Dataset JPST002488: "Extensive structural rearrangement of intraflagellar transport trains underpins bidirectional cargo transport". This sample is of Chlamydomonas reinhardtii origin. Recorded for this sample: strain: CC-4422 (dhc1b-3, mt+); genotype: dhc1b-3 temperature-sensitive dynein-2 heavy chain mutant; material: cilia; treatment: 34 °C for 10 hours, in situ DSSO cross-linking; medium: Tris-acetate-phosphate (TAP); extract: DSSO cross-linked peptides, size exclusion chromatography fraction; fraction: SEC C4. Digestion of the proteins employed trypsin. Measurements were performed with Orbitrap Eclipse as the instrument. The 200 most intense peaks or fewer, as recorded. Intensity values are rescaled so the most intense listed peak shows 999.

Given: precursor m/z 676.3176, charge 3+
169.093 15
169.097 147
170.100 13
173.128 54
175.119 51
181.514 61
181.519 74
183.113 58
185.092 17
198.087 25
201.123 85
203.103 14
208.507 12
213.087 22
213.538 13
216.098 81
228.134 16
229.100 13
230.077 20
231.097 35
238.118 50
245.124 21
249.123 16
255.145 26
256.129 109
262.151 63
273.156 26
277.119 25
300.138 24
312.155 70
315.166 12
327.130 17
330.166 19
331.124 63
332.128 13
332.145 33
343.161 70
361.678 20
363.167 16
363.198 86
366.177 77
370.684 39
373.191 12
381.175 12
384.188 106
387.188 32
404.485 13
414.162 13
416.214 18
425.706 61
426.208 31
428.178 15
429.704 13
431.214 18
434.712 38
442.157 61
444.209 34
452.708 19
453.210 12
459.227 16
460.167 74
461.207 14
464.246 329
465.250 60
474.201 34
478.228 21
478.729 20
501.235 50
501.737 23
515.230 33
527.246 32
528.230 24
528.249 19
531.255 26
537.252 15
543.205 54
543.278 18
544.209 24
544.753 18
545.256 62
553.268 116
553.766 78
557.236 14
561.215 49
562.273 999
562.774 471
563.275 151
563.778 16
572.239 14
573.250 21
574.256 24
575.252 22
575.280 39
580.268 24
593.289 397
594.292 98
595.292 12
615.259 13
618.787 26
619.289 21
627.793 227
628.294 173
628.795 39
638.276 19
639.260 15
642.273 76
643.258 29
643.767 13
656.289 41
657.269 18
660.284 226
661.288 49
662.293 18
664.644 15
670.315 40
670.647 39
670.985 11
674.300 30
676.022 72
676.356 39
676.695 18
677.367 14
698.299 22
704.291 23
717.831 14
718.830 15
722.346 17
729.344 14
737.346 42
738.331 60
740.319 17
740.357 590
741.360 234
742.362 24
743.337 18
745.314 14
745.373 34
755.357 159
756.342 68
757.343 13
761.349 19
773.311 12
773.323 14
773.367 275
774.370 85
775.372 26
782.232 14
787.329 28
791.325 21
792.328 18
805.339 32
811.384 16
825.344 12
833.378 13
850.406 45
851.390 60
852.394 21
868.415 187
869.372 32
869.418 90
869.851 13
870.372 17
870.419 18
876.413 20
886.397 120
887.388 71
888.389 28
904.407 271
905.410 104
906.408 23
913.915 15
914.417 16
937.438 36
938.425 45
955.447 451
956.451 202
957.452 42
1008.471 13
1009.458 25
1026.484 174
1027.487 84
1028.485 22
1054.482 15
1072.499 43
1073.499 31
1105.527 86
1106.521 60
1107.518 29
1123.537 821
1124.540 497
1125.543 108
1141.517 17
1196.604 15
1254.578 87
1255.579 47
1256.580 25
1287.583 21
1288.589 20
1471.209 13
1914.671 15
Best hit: VTETNDIMPASQFETTSR (confidence 99%)
Elemental formula: C84H135N23O33S
Precursor error: -0.2 ppm
Measured neutral mass: 2025.931 Da
Order not fixed by the main ion series: V1-T2
Peaks accounted for:
175.119: y1
262.151: y2
363.198: y3
464.246: y4
593.289: y5
740.357: y6
370.684: y6^2
868.415: y7
434.712: y7^2
955.447: y8
478.228: y8^2
1026.484: y9
1123.537: y10
562.273: y10^2
1254.578: y11
627.793: y11^2
913.915: y16^2
201.123: b2
330.166: b3
431.214: b4
545.256: b5
660.284: b6
773.367: b7
904.407: b8
1072.499: b10
1287.583: b12
245.124: y2-NH3
575.280: y5-H2O
722.346: y6-H2O
361.678: y6-H2O^2
850.406: y7-H2O
851.390: y7-NH3
425.706: y7-H2O^2
937.438: y8-H2O
938.425: y8-NH3
1008.471: y9-H2O
1009.458: y9-NH3
1105.527: y10-H2O
553.268: y10-H2O^2
618.787: y11-H2O^2
183.113: b2-H2O
312.155: b3-H2O
527.246: b5-H2O
528.230: b5-NH3
642.273: b6-H2O
643.258: b6-NH3
755.357: b7-H2O
756.342: b7-NH3
886.397: b8-H2O
887.388: b8-NH3
1054.482: b10-H2O
1141.517: b11-H2O
173.128: a2
745.373: a7
876.413: a8
670.315: parent-H2O^3
169.097: PA internal
185.092: TT-H2O internal
198.087: TN-H2O internal
203.103: TT internal
213.087: TE-H2O internal
216.098: TN internal
229.100: MP internal
230.077: ND internal
231.097: TE internal
238.118: PAS-H2O internal
249.123: FE-CO internal
256.129: PAS internal
277.119: FE internal
300.138: MPA internal
331.124: TND internal
332.145: TET internal
343.161: NDI internal
363.167: SQF internal
384.188: PASQ internal
444.209: TNDI internal
460.167: ETND internal
474.201: NDIM internal
531.255: PASQF internal
170.100: PA internal iso1
332.128: TND internal iso1
426.208: y7-H2O^2 iso1
465.250: y4 iso1
478.729: y8^2 iso1
528.249: b5-H2O iso1
553.766: y10-H2O^2 iso1
562.774: y10^2 iso1
563.275: y10^2 iso2
563.778: y10^2 iso3
594.292: y5 iso1
595.292: y5 iso2
619.289: y11-H2O^2 iso1
628.294: y11^2 iso1
628.795: y11^2 iso2
661.288: b6 iso1
662.293: b6 iso2
670.647: parent-H2O^3 iso1
670.985: parent-H2O^3 iso2
741.360: y6 iso1
742.362: y6 iso2
757.343: b7-NH3 iso1
774.370: b7 iso1
775.372: b7 iso2
852.394: y7-NH3 iso1
869.418: y7 iso1
870.419: y7 iso2
888.389: b8-NH3 iso1
905.410: b8 iso1
906.408: b8 iso2
914.417: y16^2 iso1
956.451: y8 iso1
957.452: y8 iso2
1027.487: y9 iso1
1028.485: y9 iso2
1073.499: b10 iso1
1124.540: y10 iso1
1125.543: y10 iso2
1255.579: y11 iso1
1256.580: y11 iso2
1288.589: b12 iso1